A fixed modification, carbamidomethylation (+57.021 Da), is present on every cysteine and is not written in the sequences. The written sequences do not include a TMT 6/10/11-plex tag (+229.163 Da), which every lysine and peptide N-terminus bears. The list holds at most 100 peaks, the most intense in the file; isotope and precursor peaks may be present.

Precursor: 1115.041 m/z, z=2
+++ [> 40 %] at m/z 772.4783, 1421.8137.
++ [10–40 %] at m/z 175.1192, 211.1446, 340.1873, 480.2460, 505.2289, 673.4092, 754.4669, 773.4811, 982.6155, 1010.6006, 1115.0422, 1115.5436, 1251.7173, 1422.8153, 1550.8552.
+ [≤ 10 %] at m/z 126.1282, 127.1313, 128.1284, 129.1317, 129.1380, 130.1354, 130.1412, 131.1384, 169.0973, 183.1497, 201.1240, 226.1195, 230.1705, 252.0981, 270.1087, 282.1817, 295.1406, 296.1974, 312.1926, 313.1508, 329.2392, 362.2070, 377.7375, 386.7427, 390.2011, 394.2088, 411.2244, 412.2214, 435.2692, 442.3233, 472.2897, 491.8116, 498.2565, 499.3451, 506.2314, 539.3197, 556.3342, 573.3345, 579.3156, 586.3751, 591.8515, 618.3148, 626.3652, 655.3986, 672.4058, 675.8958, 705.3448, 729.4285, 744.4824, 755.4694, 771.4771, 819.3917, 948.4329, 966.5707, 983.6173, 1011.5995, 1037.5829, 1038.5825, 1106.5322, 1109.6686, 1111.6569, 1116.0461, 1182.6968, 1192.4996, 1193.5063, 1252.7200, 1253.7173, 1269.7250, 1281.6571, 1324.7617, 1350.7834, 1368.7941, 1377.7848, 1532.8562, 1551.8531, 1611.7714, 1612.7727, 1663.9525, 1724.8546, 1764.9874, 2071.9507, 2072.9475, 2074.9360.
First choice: CDLSNEEDILSMFSAIR
Est. probability: 90%
PTMs: only the fixed ones
Elemental formula: C91[13C]4H154N23[15N]O33S2
Intensity explained: 23%
Bonds covered: 8 of 16
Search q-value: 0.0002
Observed mass: 2228.067 Da
Order not fixed by the main ion series: E7-D8, I9-I16
Assigned peaks: parent++ M+1 (1115.5436), b2 (505.2289), y1 (175.1192), parent++ (1115.0422), tag ion (230.1705), b8 (1192.4996), reporter (127.1313), y9 (1037.5829), reporter (129.1317), reporter (129.1380), b8 M+1 (1193.5063), y9 M+1 (1038.5825), reporter (128.1284), b3 (618.3148), reporter (130.1412), b1 (390.2011), reporter (130.1354), a1 (362.2070), reporter (126.1282), reporter (131.1384), parent++ M+2 (1116.0461), b6 (948.4329), parent-NH3++ (1106.5322), b4 (705.3448), b2 M+1 (506.2314), y15 (1724.8546), y14 M+1 (1612.7727), y14 (1611.7714), b5 (819.3917), y11 (1281.6571)

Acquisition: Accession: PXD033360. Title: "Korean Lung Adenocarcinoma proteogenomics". This one is from Homo sapiens. Conditions of this sample: material: lung tissue; clinical group: never-smoker lung adenocarcinoma without EGFR or ALK alteration; extract: tryptic peptides, high-pH reversed-phase fraction, global proteome; fraction: 13. Proteolytic enzyme: trypsin. The peptide ions were fragmented by HCD; the mass spectrometer was Q Exactive.